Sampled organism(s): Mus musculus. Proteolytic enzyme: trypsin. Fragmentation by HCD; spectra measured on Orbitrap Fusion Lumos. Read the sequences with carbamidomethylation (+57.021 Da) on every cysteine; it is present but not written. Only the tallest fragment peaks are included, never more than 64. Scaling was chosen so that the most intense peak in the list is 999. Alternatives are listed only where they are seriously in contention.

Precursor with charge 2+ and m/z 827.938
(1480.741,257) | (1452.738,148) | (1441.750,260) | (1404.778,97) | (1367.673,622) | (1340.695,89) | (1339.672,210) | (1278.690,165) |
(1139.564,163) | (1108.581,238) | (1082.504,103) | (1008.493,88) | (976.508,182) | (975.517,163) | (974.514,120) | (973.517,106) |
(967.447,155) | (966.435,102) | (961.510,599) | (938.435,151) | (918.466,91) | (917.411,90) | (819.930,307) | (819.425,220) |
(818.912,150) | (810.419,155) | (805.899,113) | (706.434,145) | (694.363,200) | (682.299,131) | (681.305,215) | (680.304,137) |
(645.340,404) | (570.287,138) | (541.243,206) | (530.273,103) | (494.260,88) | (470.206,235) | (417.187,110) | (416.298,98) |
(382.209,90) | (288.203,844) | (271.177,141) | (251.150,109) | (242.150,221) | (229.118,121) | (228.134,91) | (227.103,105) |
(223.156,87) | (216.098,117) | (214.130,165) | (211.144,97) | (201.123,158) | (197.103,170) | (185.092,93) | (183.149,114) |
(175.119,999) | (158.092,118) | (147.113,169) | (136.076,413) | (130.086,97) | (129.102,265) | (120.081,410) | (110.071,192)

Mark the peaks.
175.119: y1 +R
288.203: y2 +L
961.510: y8
1108.581: y9 +F
1278.690: y11 +GL
1441.750: y12 +Y
214.130: b2 +GR
694.363: b6
976.508: b9 +PAN
1139.564: b10 +Y
570.287: b10++
1367.673: b12 +VE
158.092: y1-NH3
271.177: y2-NH3
197.103: b2-NH3
417.187: b4-NH3
530.273: b5-NH3
1339.672: a12
819.425: p-NH3++
201.123: int VE-CO
229.118: int VE
120.081: immonium F
136.076: immonium Y
819.930: p-NH3++ 13C

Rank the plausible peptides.
GRYGLFPANYVELR, almost certain

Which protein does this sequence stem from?
Src substrate cortactin (Cttn, Q60598), residues 532 to 545.

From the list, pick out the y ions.
y1, y2, y8, y9, y11 and y12.

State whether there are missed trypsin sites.
1, on the C-terminal side of R2.